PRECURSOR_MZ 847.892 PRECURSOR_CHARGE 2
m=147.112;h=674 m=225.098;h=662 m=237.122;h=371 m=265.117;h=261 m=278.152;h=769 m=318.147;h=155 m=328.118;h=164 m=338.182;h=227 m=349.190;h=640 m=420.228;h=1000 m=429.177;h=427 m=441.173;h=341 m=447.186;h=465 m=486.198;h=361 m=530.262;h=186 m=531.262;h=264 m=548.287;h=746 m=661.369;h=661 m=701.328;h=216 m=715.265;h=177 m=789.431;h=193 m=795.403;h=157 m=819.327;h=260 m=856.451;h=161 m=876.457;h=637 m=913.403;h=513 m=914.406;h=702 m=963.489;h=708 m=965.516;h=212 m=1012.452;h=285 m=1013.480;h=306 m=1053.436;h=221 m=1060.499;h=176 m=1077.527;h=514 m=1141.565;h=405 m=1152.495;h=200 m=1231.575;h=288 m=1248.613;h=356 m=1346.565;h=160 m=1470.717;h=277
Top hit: [Gln->pyro-Glu]-QAYTGNNSSQIQAAMK (0.99)
Elemental formula: C70H111N21O26S; Theoretical neutral mass: 1693.7730 Da; Explained intensity: 66%; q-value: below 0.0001; Protein: Mitochondrial import receptor subunit TOM70 (TOMM70, O94826); Location: 448-463; Organism: Homo sapiens; Neutral mass: 1693.769 Da; Order not fixed by the main ion series: Q1-T4, G5-N6
Labelled peaks:
m=147.112;h=674[y1] m=225.098;h=662[?] m=237.122;h=371[int. YT-28] m=265.117;h=261[int. YT] m=278.152;h=769[y2] m=318.147;h=155[a3] m=328.118;h=164[?] m=338.182;h=227[?] m=349.190;h=640[y3] m=420.228;h=1000[y4] m=429.177;h=427[b4-18] m=441.173;h=341[?] m=447.186;h=465[b4] m=486.198;h=361[b5-18] m=530.262;h=186[y10-18^2] m=531.262;h=264[y5-17] m=548.287;h=746[y5] m=661.369;h=661[y6] m=701.328;h=216[?] m=715.265;h=177[b7-17] m=789.431;h=193[y7] m=795.403;h=157[?] m=819.327;h=260[b8] m=856.451;h=161[?] m=876.457;h=637[y8] m=913.403;h=513[?] m=914.406;h=702[?] m=963.489;h=708[y9] m=965.516;h=212[?] m=1012.452;h=285[?] m=1013.480;h=306[?] m=1053.436;h=221[?] m=1060.499;h=176[y10-17] m=1077.527;h=514[y10] m=1141.565;h=405[?] m=1152.495;h=200[?] m=1231.575;h=288[y12-17] m=1248.613;h=356[y12] m=1346.565;h=160[?] m=1470.717;h=277[?]

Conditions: The sample derives from Homo sapiens. Recorded for this sample: material: retinal pigment epithelium, organelle-enriched fraction; clinical group: early AMD (Minnesota Grading System stage 2). Enzyme: trypsin. MS/MS acquired on Orbitrap Fusion Lumos.